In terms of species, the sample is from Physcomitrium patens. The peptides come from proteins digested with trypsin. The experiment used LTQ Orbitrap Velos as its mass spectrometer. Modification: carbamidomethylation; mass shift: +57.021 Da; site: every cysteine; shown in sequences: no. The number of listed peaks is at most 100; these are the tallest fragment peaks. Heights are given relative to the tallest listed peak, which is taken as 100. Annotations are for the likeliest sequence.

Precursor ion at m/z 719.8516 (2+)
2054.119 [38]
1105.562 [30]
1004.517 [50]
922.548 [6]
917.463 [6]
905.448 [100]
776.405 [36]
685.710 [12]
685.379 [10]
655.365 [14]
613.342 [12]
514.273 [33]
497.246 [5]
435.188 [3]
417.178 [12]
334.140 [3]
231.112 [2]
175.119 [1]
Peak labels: 175.119 y1+, 334.140 b3+, 417.178 b4-H2O+, 435.188 b4+, 497.246 y5-NH3+, 514.273 y5+, 613.342 y6+, 776.405 y7+, 905.448 y8+, 1004.517 y9+, 1105.562 y10+
Proposed peptide: N[Deamidated]AFTVEYVPANGR
Confidence: fairly high, 95%
PTMs: deamidation on N1 | Theoretical neutral mass: 1437.6888 Da | Neutral mass: 1437.689 Da | Order taken from the database: N1-F3, P9-G12